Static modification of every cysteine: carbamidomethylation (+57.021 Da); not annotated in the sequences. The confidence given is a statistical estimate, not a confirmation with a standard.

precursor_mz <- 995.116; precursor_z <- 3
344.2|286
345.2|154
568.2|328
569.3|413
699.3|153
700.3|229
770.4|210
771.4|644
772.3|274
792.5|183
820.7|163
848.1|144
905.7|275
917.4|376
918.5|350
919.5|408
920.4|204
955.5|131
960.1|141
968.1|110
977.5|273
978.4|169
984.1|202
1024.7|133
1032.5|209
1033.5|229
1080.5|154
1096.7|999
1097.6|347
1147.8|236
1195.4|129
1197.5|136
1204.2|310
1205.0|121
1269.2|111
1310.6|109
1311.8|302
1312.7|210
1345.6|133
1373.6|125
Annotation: 344.2 b6^2+ | 792.5 y13^2+ | 820.7 y14^2+ | 1033.5 b18^2+ | 1197.5 y21^2+ | 1345.6 b24^2+ | 1373.6 y11
Peptide call: CEGENPADKDNIGPIEYYPQ(deam)GGFHFK
Conf.: 35%
Lower-ranked matches: CEGENPADKDNIGPIEYYPQGGFHFK with an M+1 precursor (15%); anything else (50%)
A deamidated peptide is hard to tell from a heavier isotope of the unmodified one.
Neutral mass: 2982.326 Da

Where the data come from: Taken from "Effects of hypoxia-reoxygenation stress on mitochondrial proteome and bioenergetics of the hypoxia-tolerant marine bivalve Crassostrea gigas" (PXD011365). The analysed material came from Magallana gigas. Sample details: material: gill mitochondria; extract: phosphoprotein-enriched mitochondrial proteins. Protease for the digest: trypsin. Expect fragment mass errors of up to 0.5 m/z.